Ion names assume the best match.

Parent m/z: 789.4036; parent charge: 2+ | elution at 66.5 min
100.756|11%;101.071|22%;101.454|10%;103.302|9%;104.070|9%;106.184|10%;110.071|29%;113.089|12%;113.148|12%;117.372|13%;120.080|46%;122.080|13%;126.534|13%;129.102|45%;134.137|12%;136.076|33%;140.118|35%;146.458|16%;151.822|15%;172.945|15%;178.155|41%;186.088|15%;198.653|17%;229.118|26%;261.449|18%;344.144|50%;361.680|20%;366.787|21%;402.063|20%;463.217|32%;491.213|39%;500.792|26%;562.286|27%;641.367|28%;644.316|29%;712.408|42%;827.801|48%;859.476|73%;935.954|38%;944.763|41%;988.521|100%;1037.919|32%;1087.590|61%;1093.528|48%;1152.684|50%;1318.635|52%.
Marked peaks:
immonium Q	101.071
immonium F	120.080
b2	229.118
b3	344.144
a4	463.217
b4	491.213
y6	641.367
y7	712.408
y8	859.476
y9	988.521
y10	1087.590
b9	1093.528
b11	1318.635
Suggested sequence: IDDFVEFARPQIAG
Confidence: almost certain
Calculated mass: 1576.7886 Da
Precursor error: +2.6 ppm
Intensity explained: 45%
Backbone bonds with an ion: 9 of 13
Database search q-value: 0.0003
Source protein: DCN1-like protein (DCUN1D1, A0A3Q1MAB7)
Location: 255-268
Order not shown by the fragments: I1-D2, P10-Q11, I12-G14

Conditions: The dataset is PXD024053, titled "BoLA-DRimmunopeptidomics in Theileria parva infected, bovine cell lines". The sample originates from Bos taurus. Digestion: none; peptides measured without protease treatment.